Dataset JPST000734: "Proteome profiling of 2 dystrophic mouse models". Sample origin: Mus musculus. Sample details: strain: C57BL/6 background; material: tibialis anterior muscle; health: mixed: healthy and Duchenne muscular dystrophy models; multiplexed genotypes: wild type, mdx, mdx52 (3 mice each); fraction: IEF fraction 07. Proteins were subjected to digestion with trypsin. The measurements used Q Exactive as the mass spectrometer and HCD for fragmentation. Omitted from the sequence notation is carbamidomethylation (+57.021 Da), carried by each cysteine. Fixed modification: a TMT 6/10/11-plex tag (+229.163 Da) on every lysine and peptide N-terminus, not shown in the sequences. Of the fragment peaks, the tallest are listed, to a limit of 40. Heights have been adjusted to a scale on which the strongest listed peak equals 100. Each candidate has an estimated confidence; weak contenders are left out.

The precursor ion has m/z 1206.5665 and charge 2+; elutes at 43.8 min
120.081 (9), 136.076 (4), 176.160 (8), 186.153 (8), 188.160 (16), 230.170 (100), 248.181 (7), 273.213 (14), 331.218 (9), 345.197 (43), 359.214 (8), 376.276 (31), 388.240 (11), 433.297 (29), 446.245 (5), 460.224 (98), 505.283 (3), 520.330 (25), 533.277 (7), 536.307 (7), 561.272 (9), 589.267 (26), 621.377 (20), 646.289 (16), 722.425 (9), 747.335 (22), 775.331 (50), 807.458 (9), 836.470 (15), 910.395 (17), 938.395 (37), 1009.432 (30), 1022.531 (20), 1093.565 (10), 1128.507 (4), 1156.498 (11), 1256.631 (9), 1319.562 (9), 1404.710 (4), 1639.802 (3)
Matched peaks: 120.081: immonium F, 136.076: immonium Y, 230.170: tag ion, 345.197: b1, 376.276: y1, 433.297: y2, 460.224: b2, 520.330: y3, 561.272: a3, 589.267: b3, 621.377: y4, 646.289: b4, 722.425: y5, 747.335: a5, 775.331: b5, 836.470: y6, 910.395: a6, 938.395: b6, 1009.432: b7, 1022.531: y8, 1093.565: y9, 1128.507: a8, 1156.498: b8, 1256.631: y10, 1319.562: b9
Best hit: DDEGEYAFYAGENTTSGK, 99%
Modifications: only the fixed ones | Mass error: +0.6 ppm | Backbone bonds with an ion: 16 of 17 | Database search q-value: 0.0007 | Protein: Titin (Ttn, A2ASS6) | Species: Mus musculus